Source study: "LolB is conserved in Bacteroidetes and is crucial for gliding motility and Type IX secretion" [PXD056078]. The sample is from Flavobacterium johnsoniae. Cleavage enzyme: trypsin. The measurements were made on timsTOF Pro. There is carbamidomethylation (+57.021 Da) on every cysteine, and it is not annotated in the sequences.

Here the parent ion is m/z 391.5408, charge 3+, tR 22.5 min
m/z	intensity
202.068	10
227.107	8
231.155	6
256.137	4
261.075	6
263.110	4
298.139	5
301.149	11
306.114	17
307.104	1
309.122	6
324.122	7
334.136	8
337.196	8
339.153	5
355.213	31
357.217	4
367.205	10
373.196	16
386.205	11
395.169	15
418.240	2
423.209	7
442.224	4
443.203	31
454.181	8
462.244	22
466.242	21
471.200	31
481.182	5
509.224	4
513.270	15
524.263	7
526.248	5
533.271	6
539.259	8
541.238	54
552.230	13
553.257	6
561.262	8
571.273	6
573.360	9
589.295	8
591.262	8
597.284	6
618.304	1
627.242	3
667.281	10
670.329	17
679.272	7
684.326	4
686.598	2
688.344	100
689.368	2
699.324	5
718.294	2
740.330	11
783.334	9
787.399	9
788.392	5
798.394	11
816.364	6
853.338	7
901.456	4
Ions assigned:
- 355.213: y3
- 386.205: b4
- 395.169: int(GEHA)
- 442.224: y8-H2O^2
- 466.242: y4-H2O
- 471.200: int(FGEH)
- 670.329: y6-H2O
- 688.344: y6
- 689.368: b7
- 787.399: y7
- 901.456: y8
Best match: AISNVFGEHAK, 0.99
Formula: C52H81N15O16 | Cleavages seen: 5 of 10 | From protein: 3-oxoacyl-[acyl-carrier-protein] synthase 2 (SAMN05444388_101803, A0A1M5HCY0) | Location: 319-329 | Taxon: Flavobacterium johnsoniae | Neutral mass: 1171.601 Da